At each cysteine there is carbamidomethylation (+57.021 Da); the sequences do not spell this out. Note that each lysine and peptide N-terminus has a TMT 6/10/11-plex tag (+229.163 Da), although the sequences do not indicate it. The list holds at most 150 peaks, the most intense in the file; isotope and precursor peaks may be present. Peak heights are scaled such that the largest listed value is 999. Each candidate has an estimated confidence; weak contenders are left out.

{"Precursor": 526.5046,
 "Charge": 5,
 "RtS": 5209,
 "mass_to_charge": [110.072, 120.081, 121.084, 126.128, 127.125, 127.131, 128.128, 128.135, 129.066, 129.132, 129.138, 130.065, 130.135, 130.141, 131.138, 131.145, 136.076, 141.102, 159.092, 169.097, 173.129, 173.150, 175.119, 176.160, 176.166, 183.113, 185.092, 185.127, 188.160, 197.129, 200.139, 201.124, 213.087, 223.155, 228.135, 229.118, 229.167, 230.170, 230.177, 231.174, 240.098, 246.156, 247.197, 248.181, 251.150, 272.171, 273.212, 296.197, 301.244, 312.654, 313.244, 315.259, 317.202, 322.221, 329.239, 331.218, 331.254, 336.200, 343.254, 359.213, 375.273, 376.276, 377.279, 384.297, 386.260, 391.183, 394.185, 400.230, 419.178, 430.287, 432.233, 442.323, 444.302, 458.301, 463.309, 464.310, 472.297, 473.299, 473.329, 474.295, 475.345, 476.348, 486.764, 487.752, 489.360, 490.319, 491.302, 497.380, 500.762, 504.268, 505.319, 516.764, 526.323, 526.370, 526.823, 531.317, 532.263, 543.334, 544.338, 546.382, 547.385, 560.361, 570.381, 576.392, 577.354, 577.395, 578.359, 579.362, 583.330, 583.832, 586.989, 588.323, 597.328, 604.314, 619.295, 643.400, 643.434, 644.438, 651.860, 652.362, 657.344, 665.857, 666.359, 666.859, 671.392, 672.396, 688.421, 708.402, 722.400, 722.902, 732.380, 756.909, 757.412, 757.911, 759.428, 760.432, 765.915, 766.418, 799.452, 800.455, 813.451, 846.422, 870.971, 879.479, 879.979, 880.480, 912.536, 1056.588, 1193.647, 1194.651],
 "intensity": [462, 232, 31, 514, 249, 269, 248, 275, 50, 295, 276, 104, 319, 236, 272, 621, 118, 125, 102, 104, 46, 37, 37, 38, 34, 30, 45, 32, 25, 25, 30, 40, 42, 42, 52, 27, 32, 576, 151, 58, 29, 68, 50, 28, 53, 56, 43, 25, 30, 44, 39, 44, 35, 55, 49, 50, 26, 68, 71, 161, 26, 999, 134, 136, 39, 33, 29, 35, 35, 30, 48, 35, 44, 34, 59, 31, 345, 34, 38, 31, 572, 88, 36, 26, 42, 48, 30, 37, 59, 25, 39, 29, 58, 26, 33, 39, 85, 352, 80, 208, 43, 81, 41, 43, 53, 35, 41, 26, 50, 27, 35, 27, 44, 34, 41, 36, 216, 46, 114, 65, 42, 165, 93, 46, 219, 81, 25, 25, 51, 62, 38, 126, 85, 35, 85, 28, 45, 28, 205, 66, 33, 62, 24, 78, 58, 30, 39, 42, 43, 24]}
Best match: ELAQQIGSHHISLNIDPAVK
Posterior probability: 99%
Next best: n/a
Formula: C111[13C]8H196N30[15N]2O34 | Theoretical neutral mass: 2627.4801 Da | Error: +2.5 ppm | Matched intensity: 73% | Backbone bonds with an ion: 16 of 19 | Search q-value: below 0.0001 | From protein: Glutamine-dependent NAD(+) synthetase (NADSYN1, Q6IA69)
Peak assignments:
m/z 376.276: y1+
m/z 475.345: y2+
m/z 546.382: y3+
m/z 643.434: y4+
m/z 322.221: y4++
m/z 359.213: b1+
m/z 472.297: b2+
m/z 543.334: b3+
m/z 671.392: b4+
m/z 799.452: b5+
m/z 912.536: b6+
m/z 1056.588: b8+
m/z 1193.647: b9+
m/z 597.328: b9++
m/z 665.857: b10++
m/z 722.400: b11++
m/z 765.915: b12++
m/z 879.479: b14++
m/z 588.323: b9-H2O++
m/z 657.344: b10-NH3++
m/z 756.909: b12-H2O++
m/z 813.451: b13-H2O++
m/z 870.971: b14-NH3++
m/z 331.218: a1+
m/z 444.302: a2+
m/z 643.400: a4+
m/z 141.102: internal PA-CO
m/z 169.097: internal PA
m/z 173.129: internal IS-CO
m/z 183.113: internal IS-H2O
m/z 185.092: internal DP-CO
m/z 185.127: internal LA
m/z 200.139: internal LN-CO
m/z 201.124: internal IS
m/z 213.087: internal DP
m/z 223.155: internal HI-CO
m/z 228.135: internal LN
m/z 229.118: internal ID
m/z 251.150: internal HI
m/z 419.178: internal GSHH
m/z 110.072: Imm-H
m/z 230.170: cleaved tag
m/z 126.128: reporter ion
m/z 127.125: reporter ion
m/z 127.131: reporter ion
m/z 128.128: reporter ion
m/z 128.135: reporter ion
m/z 129.132: reporter ion
m/z 129.138: reporter ion
m/z 130.135: reporter ion
m/z 130.141: reporter ion
m/z 131.138: reporter ion
m/z 131.145: reporter ion
m/z 231.174: cleaved tag isotope
m/z 377.279: y1+ isotope
m/z 473.299: b2+ isotope
m/z 476.348: y2+ isotope
m/z 544.338: b3+ isotope
m/z 547.385: y3+ isotope
m/z 644.438: y4+ isotope
m/z 666.359: b10++ isotope
m/z 666.859: b10++ 2nd isotope
m/z 672.396: b4+ isotope
m/z 722.902: b11++ isotope
m/z 757.412: b12-H2O++ isotope
m/z 757.911: b12-H2O++ 2nd isotope
m/z 766.418: b12++ isotope
m/z 800.455: b5+ isotope
m/z 879.979: b14++ isotope
m/z 880.480: b14++ 2nd isotope
m/z 1194.651: b9+ isotope

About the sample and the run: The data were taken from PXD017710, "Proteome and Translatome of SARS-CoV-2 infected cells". The sample under study is from Homo sapiens. Protease: trypsin. Instrument used: Q Exactive HF. Fragmentation used: HCD.